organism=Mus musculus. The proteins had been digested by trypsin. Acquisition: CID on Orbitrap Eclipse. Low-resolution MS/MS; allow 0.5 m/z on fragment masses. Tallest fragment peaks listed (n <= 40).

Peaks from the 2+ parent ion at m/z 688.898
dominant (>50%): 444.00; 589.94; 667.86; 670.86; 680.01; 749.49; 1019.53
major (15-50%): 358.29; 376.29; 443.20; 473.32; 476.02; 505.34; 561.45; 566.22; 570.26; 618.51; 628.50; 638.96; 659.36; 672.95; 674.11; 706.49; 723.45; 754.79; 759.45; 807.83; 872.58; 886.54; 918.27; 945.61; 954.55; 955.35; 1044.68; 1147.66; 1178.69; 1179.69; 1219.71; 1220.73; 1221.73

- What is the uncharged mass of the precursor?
  Taking the proton mass 1.00728 off the m/z and then multiplying by 2 gives 1375.781 Da.

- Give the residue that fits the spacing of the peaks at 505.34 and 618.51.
  The gap equals 113.17 and corresponds to leucine or isoleucine (L/I), which has a residue mass of 113.08.

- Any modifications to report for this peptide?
  Yes, modified as follows: a TMT 6/10/11-plex tag on the N-terminus.

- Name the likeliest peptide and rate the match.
  1. (+229.16)-QFIMPVVSAR: almost certain, 99%

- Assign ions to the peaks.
  628.50 -> y6, 759.45 -> y7, 872.58 -> y8, 1019.53 -> y9, 358.29 -> b1, 505.34 -> b2, 618.51 -> b3, 749.49 -> b4, 945.61 -> b6, 1044.68 -> b7, 680.01 -> parent-H2O^2

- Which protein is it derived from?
  Histone-lysine N-methyltransferase 2B (Kmt2b, O08550), residues 536 to 545.

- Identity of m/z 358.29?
  The peak at m/z 358.29 is assigned to b1, which represents the first residue (Q), charge 1+.

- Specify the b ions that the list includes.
  b1, b2, b3, b4, b6 and b7.